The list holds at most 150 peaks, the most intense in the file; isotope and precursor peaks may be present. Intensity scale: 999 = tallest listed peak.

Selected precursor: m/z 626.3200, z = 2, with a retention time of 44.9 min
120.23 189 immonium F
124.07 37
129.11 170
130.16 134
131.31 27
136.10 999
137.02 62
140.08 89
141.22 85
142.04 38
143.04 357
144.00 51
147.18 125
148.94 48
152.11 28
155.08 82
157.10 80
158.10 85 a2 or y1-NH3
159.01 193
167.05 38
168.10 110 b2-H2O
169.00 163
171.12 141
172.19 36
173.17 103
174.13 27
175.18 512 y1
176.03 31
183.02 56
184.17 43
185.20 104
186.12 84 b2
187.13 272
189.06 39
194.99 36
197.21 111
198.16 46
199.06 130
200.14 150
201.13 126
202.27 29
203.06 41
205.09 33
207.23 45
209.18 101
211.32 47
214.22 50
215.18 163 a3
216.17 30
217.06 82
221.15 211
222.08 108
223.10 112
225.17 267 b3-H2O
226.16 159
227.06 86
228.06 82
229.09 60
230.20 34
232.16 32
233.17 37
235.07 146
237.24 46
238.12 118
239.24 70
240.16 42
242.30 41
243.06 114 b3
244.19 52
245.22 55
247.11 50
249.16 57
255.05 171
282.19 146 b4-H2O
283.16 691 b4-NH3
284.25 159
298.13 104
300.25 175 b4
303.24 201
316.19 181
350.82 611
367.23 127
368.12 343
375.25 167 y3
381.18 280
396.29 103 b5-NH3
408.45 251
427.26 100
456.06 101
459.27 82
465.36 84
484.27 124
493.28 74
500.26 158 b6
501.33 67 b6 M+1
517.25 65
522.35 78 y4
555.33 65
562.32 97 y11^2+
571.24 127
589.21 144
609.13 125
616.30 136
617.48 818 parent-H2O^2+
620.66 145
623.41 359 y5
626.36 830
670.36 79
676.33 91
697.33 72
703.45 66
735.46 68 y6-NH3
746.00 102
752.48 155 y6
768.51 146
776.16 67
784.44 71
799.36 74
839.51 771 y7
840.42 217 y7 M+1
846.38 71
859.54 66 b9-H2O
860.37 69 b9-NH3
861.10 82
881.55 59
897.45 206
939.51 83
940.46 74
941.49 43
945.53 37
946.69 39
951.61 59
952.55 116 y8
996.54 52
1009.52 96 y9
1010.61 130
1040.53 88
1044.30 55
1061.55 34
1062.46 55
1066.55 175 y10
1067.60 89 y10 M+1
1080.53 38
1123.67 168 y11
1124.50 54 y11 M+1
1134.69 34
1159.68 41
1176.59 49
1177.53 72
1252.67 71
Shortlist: {"QGGGISETFTVR": "99%"}
Modifications: none
Share of listed intensity explained: 33%
Backbone bonds with an ion: 10 of 11
From protein: Large ribosomal subunit protein bL19 (rplS, A0QV42)
Residues: 50-61
Neutral mass: 1250.625 Da
Stretches of unproven order: T10-V11

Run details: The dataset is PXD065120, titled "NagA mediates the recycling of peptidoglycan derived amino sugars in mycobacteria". Sample from Mycolicibacterium smegmatis. Sample conditions: material: whole cells; medium: Middlebrook 7H9; time: mid-exponential phase (OD600 0.8); genotype: wild type. The proteins were cleaved with trypsin. Analysis was carried out on Orbitrap Fusion. The fragment scans are low resolution (about ±0.5 m/z).